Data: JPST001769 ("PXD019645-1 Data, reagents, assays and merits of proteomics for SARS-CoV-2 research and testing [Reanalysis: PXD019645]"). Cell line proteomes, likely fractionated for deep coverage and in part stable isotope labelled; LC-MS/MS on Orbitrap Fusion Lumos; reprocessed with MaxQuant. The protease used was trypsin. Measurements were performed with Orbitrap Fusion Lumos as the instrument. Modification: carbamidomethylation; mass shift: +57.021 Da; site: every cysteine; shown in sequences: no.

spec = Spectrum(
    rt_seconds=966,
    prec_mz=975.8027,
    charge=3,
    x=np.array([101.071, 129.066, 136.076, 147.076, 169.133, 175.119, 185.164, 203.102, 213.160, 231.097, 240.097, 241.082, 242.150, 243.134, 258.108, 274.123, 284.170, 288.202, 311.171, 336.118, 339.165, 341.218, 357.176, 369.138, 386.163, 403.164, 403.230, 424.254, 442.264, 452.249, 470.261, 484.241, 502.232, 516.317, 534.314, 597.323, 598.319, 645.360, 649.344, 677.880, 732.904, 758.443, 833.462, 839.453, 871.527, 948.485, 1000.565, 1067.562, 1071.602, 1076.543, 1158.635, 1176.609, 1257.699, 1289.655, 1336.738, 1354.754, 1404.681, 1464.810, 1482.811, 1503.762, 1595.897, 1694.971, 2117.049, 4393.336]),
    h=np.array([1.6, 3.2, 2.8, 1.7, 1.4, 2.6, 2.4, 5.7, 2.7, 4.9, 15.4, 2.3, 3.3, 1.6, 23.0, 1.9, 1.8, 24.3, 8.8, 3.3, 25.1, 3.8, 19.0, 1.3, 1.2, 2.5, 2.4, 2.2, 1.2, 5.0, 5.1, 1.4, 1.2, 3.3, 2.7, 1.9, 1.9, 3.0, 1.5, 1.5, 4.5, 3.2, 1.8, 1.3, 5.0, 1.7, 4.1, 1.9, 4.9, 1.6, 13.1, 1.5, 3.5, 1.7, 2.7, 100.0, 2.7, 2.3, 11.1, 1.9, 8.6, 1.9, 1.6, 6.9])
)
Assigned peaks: 101.071 [imm Q]; 136.076 [imm Y]; 203.102 [a2]; 231.097 [b2]; 284.170 [y2]; 534.314 [y4]; 649.344 [y5]; 833.462 [y7]; 948.485 [y8]; 1076.543 [y9]; 1289.655 [y11]; 1404.681 [y12]; 1503.762 [y13]
Proposed sequence: TEYGDLELCIEVVDNVQDAIDHIHK (90%)
PTMs: only the fixed ones
Molecular formula: C126H197N33O45S
Calculated mass: 2924.3862 Da
Intensity explained: 8%
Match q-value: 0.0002
Precursor neutral mass: 2924.386 Da
Order not fixed by the main ion series: T1-E2, Y3-V12, N15-V16, A19-I20, H22-I23, H24-K25